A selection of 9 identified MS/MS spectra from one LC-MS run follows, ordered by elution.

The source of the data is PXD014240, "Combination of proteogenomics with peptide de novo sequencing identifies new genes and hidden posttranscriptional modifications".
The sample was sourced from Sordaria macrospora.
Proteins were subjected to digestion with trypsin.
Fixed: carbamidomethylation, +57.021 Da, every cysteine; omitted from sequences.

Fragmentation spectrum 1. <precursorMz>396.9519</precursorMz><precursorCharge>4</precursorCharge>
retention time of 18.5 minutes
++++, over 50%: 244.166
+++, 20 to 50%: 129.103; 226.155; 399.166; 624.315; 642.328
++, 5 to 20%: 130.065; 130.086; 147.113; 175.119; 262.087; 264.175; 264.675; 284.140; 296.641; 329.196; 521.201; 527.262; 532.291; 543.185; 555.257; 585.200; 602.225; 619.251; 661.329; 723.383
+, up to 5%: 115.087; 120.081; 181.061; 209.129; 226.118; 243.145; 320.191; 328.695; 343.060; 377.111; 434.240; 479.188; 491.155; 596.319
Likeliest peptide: NM(+15.99)DNKVPKPWDPK
Match confidence: 0.99
Share of listed intensity explained: 74%
Protein's organism: Sordaria macrospora
Stretches of unproven order: N1-M2, P7-K8, P9-D11
Labelled peaks:
- y1, 147.113
- y2, 244.166
- y5, 642.328
- y7²⁺, 434.240
- b2, 262.087
- b3, 377.111
- b4, 491.155
- b5, 619.251
- y1-H2O, 129.103
- y1-NH3, 130.086
- y2-H2O, 226.155
- y4-H2O, 527.262
- y5-H2O, 624.315
- b5-NH3, 602.225
- int(NK), 243.145
- int(PW), 284.140
- int(PWD), 399.166

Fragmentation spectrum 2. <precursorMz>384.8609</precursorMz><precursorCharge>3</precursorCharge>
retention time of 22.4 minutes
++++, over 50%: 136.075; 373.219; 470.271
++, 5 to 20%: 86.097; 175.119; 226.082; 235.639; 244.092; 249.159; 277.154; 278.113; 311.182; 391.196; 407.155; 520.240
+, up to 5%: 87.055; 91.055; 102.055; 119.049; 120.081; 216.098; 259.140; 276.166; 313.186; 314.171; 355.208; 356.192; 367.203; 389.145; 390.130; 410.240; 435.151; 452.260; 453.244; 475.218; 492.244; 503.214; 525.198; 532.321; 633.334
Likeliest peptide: IYNEYPPTR
Match confidence: 0.99
Share of listed intensity explained: 90%
Protein's organism: Sordaria macrospora
Stretches of unproven order: I1-Y2
Labelled peaks:
- y1, 175.119
- y2, 276.166
- y3, 373.219
- y4, 470.271
- y4²⁺, 235.639
- y5, 633.334
- b2, 277.154
- b3, 391.196
- b4, 520.240
- y3-H2O, 355.208
- y3-NH3, 356.192
- y4-H2O, 452.260
- y4-NH3, 453.244
- b4-NH3, 503.214
- a2, 249.159
- a4, 492.244
- int(NE-CO), 216.098
- int(NE-H2O), 226.082
- int(NE), 244.092
- int(YN), 278.113
- int(YNE-H2O), 389.145
- int(YNE), 407.155
- imm L/I, 86.097
- imm N, 87.055
- imm E, 102.055
- imm Y, 136.075

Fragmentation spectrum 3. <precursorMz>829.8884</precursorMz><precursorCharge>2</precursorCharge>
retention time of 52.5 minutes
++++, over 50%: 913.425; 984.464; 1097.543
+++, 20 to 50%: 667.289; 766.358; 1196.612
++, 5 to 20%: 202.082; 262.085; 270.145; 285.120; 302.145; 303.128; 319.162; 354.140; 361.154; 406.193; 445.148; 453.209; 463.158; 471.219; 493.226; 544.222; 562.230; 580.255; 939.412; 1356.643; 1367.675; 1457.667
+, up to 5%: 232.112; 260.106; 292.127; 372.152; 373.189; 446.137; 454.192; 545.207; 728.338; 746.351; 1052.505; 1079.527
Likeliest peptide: SNTCVLAFVSSSSGDK
Match confidence: 0.99
Share of listed intensity explained: 89%
Protein's organism: Sordaria macrospora
Stretches of unproven order: S1-N2, G14-K16
Labelled peaks:
- y3, 319.162
- y4, 406.193
- y5, 493.226
- y6, 580.255
- y7, 667.289
- y8, 766.358
- y9, 913.425
- y10, 984.464
- y11, 1097.543
- y12, 1196.612
- y13, 1356.643
- b2, 202.082
- b3, 303.128
- b4, 463.158
- b5, 562.230
- b7, 746.351
- b10, 1079.527
- b3-H2O, 285.120
- b4-H2O, 445.148
- b4-NH3, 446.137
- b5-H2O, 544.222
- b5-NH3, 545.207
- b7-H2O, 728.338
- int(CV-CO), 232.112
- int(CV), 260.106
- int(TC), 262.085
- int(TCV), 361.154
- int(CVL), 373.189

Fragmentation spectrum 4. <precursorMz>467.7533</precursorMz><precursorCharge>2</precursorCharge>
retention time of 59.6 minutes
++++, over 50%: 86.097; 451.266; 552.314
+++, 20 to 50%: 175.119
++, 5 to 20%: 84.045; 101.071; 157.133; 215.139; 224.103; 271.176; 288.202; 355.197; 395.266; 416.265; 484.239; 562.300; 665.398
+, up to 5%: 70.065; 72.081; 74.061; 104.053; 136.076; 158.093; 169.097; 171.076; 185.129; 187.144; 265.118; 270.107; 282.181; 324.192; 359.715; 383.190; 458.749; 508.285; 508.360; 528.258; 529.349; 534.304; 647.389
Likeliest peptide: (-17.03)-QSALTYLR
Match confidence: 0.99
Share of listed intensity explained: 88%
Protein's organism: Sordaria macrospora
Stretches of unproven order: Q1-A3
Labelled peaks:
- y1, 175.119
- y2, 288.202
- y3, 451.266
- y4, 552.314
- y5, 665.398
- b3, 270.107
- b4, 383.190
- b5, 484.239
- y1-NH3, 158.093
- y2-NH3, 271.176
- y4-H2O, 534.304
- y5-H2O, 647.389
- y6-H2O²⁺, 359.715
- a1, 84.045
- a2, 171.076
- a4, 355.197
- precursor-H2O²⁺, 458.749
- int(AL-CO), 157.133
- int(AL), 185.129
- int(LT-CO), 187.144
- int(LT), 215.139
- int(TY), 265.118
- imm T, 74.061
- imm L/I, 86.097
- imm Q, 101.071
- imm Y, 136.076

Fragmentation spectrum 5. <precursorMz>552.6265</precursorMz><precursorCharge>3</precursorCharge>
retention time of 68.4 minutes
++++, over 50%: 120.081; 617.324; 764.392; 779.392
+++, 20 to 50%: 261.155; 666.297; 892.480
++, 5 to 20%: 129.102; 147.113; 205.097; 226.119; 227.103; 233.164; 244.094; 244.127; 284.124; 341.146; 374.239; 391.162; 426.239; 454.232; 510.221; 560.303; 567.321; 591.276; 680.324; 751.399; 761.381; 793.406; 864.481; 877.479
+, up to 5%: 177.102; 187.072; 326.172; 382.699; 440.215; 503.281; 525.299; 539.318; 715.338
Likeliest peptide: VPEPGEGLLFGGELNK
Match confidence: 0.99
Share of listed intensity explained: 86%
Protein's organism: Sordaria macrospora
Stretches of unproven order: V1-E3, P4-L8
Labelled peaks:
- y1, 147.113
- y2, 261.155
- y3, 374.239
- y4, 503.281
- y5, 560.303
- y6, 617.324
- y7, 764.392
- y7²⁺, 382.699
- y8, 877.479
- b3, 326.172
- b8, 779.392
- b9, 892.480
- y1-H2O, 129.102
- y2-NH3, 244.127
- b6-H2O, 591.276
- b8-H2O, 761.381
- a8, 751.399
- a9, 864.481
- int(FG-CO), 177.102
- int(GE), 187.072
- int(FG), 205.097
- int(PE), 227.103
- int(GEG), 244.094
- int(EPG), 284.124
- int(PGEG), 341.146
- int(FGGE), 391.162
- int(PGEGL), 454.232
- int(PEPGE), 510.221
- imm F, 120.081

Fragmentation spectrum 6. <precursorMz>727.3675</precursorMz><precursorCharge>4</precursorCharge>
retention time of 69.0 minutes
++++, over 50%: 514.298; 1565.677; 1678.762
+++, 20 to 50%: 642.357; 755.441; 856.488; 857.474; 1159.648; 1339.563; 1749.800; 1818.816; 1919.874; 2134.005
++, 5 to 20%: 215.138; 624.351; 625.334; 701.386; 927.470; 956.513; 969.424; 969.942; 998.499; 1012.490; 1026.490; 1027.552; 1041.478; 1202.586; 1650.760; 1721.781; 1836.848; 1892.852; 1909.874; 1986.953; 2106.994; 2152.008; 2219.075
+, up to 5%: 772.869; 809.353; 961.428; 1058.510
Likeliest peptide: GGRDFFEVCRDPEIASTLTLQPIER
Match confidence: 0.90
Share of listed intensity explained: 65%
Protein's organism: Sordaria macrospora
Stretches of unproven order: G1-E7, V8-E13, S16-L18, P22-R25
Labelled peaks:
- y4, 514.298
- y5, 642.357
- y6, 755.441
- y7, 856.488
- b7, 809.353
- b13, 1565.677
- b14, 1678.762
- b15, 1749.800
- b19, 2152.008
- y5-H2O, 624.351
- y5-NH3, 625.334
- b16-H2O, 1818.816
- b17-H2O, 1919.874
- b19-H2O, 2134.005
- a14, 1650.760
- int(TL), 215.138

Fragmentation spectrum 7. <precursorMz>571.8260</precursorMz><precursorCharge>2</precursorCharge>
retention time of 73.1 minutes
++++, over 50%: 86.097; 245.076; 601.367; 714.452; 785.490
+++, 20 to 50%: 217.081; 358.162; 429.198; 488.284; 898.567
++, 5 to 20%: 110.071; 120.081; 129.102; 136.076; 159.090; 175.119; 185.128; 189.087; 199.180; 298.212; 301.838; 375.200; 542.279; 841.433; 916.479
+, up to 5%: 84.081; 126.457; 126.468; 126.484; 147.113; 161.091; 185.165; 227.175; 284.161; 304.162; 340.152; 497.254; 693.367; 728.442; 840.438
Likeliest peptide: DELALLIAER
Match confidence: 0.99
Share of listed intensity explained: 85%
Protein's organism: Sordaria macrospora
Stretches of unproven order: D1-E2
Labelled peaks:
- y1, 175.119
- y2, 304.162
- y3, 375.200
- y4, 488.284
- y5, 601.367
- y6, 714.452
- y7, 785.490
- y8, 898.567
- b2, 245.076
- b3, 358.162
- b4, 429.198
- b5, 542.279
- b3-H2O, 340.152
- a2, 217.081
- int(LA), 185.128
- int(LL-CO), 199.180
- int(LL), 227.175
- int(LAL), 298.212
- imm L/I, 86.097

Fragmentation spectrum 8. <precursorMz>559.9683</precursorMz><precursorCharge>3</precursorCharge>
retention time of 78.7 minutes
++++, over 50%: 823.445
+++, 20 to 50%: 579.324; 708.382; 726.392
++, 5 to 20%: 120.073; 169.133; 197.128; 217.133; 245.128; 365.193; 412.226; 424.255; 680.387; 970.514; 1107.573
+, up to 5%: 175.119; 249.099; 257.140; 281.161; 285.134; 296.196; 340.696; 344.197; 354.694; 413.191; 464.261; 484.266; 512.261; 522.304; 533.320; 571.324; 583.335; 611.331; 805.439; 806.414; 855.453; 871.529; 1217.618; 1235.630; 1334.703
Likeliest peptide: FPVVQHFPFGSLFR
Match confidence: 0.99
Share of listed intensity explained: 90%
Protein's organism: Sordaria macrospora
Stretches of unproven order: F1-P2, S11-F13
Labelled peaks:
- y1, 175.119
- y4, 522.304
- y5, 579.324
- y6, 726.392
- y7, 823.445
- y7²⁺, 412.226
- y8, 970.514
- y9, 1107.573
- y10, 1235.630
- y11, 1334.703
- b2, 245.128
- b3, 344.197
- b5, 571.324
- b6, 708.382
- b6²⁺, 354.694
- b7, 855.453
- y5-H2O²⁺, 281.161
- y7-H2O, 805.439
- y7-NH3, 806.414
- y10-H2O, 1217.618
- a2, 217.133
- a6, 680.387
- int(PV-CO), 169.133
- int(PV), 197.128
- int(HF-CO), 257.140
- int(HF), 285.134
- int(PVV), 296.196
- int(VQH), 365.193
- int(QHF), 413.191
- int(PVVQ), 424.255
- int(VVQH), 464.261
- int(VQHF), 512.261

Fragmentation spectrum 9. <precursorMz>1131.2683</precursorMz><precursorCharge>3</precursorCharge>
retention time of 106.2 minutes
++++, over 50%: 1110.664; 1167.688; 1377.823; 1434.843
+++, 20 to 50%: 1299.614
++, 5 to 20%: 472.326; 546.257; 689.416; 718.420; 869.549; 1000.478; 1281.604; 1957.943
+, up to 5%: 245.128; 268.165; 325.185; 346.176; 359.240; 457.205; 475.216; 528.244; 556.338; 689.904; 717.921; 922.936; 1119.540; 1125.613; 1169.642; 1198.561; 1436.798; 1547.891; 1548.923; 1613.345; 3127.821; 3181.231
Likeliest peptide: KLVGDGEWDPTTPFTEAIGPLGPGSGINILALR
Match confidence: 0.90
Share of listed intensity explained: 90%
Protein's organism: Sordaria macrospora
Stretches of unproven order: K1-D9, P10-T11, P13-A17, P20-L21, P23-S25, G26-I29, A31-R33
Labelled peaks:
- y3, 359.240
- y4, 472.326
- y8, 869.549
- y11, 1110.664
- y12, 1167.688
- y14, 1377.823
- y14²⁺, 689.416
- y15, 1434.843
- y15²⁺, 717.921
- b9, 1000.478
- b11, 1198.561
- b12, 1299.614
- b17²⁺, 922.936
- b18, 1957.943
- b12-H2O, 1281.604
- precursor-NH3³⁺, 1125.613
- int(PF), 245.128
- int(IGP), 268.165
- int(GPLG), 325.185
- int(TPF), 346.176
- int(PFTE), 475.216
- int(PFTEA), 546.257